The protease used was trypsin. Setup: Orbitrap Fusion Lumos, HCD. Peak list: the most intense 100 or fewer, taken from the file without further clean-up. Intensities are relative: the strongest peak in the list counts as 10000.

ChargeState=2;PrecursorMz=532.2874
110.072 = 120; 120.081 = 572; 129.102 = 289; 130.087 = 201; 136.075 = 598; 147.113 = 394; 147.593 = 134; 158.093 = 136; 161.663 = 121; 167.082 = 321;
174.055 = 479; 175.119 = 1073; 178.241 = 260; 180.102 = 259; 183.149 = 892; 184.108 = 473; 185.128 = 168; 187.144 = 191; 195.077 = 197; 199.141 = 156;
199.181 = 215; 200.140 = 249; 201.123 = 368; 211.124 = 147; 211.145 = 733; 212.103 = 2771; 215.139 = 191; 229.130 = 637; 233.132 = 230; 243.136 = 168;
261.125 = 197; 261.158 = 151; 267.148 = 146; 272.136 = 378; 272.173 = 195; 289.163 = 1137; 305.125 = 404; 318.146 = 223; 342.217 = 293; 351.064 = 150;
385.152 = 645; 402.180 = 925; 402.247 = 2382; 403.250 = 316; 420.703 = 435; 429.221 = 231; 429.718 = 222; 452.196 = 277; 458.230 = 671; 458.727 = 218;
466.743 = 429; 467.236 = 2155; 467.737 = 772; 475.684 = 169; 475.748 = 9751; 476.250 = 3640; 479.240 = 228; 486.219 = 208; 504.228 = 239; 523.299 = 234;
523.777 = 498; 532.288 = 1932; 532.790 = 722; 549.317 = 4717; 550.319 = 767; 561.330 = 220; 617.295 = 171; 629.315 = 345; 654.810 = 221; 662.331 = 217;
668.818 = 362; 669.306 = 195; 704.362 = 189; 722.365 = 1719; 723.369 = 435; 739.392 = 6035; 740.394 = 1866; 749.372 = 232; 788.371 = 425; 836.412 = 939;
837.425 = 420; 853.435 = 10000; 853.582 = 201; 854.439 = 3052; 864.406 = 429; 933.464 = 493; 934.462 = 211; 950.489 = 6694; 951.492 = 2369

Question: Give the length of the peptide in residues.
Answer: Peptide length = 8 residues.

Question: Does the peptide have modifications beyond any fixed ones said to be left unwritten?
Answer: Yes. The peptide carries the following: oxidation to kynurenine on W4.

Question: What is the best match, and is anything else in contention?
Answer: IPNW[Trp->Kynurenin]FLNR (fairly confident, 90%)

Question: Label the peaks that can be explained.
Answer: 120.081 immonium F; 158.093 y1-17; 175.119 y1; 183.149 a2; 184.108 internal PN-28; 211.145 b2; 212.103 internal PN; 272.136 y2-17; 289.163 y2; 305.125 internal NW[Trp->Kynurenin]; 402.180 internal PNW[Trp->Kynurenin]; 402.247 y3; 403.250 y3+i; 452.196 internal NW[Trp->Kynurenin]F; 467.236 y7-17(2+); 467.737 y7-17(2+)+i; 475.748 y7(2+); 476.250 y7(2+)+i; 523.777 p-17(2+); 532.288 p(2+); 532.790 p(2+)+i; 549.317 y4; 550.319 y4+i; 662.331 b5; 722.365 y5-17; 723.369 y5-17+i; 739.392 y5; 740.394 y5+i; 836.412 y6-17; 853.435 y6; 854.439 y6+i; 933.464 y7-17; 934.462 y7-17+i; 950.489 y7; 951.492 y7+i

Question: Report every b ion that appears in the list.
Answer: b2 and b5.

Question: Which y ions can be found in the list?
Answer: y1, y2, y3, y4, y5, y6 and y7.

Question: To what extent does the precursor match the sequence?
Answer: The calculated m/z is 532.2878, so the error is -0.8 ppm.